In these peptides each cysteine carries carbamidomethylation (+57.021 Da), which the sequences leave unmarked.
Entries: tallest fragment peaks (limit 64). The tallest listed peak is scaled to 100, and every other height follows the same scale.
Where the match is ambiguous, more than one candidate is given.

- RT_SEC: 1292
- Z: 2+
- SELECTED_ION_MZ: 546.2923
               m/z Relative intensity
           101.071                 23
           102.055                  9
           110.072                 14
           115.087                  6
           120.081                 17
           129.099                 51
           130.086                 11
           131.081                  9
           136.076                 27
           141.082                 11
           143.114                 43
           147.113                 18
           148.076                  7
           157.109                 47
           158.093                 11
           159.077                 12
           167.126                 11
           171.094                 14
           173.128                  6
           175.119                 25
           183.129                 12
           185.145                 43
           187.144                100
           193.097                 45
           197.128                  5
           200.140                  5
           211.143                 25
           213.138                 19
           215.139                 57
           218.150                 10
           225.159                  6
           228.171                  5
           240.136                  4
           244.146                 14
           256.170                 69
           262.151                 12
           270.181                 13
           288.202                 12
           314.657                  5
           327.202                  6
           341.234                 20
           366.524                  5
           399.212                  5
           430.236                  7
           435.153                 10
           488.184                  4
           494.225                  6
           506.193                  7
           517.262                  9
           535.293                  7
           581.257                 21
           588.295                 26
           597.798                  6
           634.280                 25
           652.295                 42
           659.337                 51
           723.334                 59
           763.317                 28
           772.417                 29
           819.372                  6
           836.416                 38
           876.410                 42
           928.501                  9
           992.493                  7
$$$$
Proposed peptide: VGVLAASM[Oxidation]EAK - 99%
Molecular formula: C46H82N12O16S
Backbone bonds with an ion: 8 of 10
From protein: LIM domain and actin-binding protein 1 (LIMA1, Q9UHB6)
Location: 501-511
Neutral mass: 1090.570 Da
Fragment assignments: 147.113 y(1) | 218.150 y(2) | 494.225 y(4) | 581.257 y(5) | 652.295 y(6) | 723.334 y(7) | 836.416 y(8) | 992.493 y(10) | 256.170 b(3) | 130.086 y(1)-NH3 | 200.140 y(2)-H2O | 517.262 y(5)-CH4SO | 588.295 y(6)-CH4SO | 634.280 y(6)-H2O | 659.337 y(7)-CH4SO | 772.417 y(8)-CH4SO | 928.501 y(10)-CH4SO | 228.171 a(3) | 270.181 internal GVL | 435.153 internal ASM[Oxidation]E | 102.055 imm E

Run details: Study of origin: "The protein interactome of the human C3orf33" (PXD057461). In terms of species, the sample is from Homo sapiens. Sample details: strain: U2OS; material: cells; genotype: stable expression of 3xFlag-tagged C3orf33; treatment: anti-Flag affinity purification; medium: DMEM high glucose with 10% FBS; extract: anti-Flag bead eluate (3xFlag peptide competition). For digestion, trypsin was used. Data were collected on Q Exactive.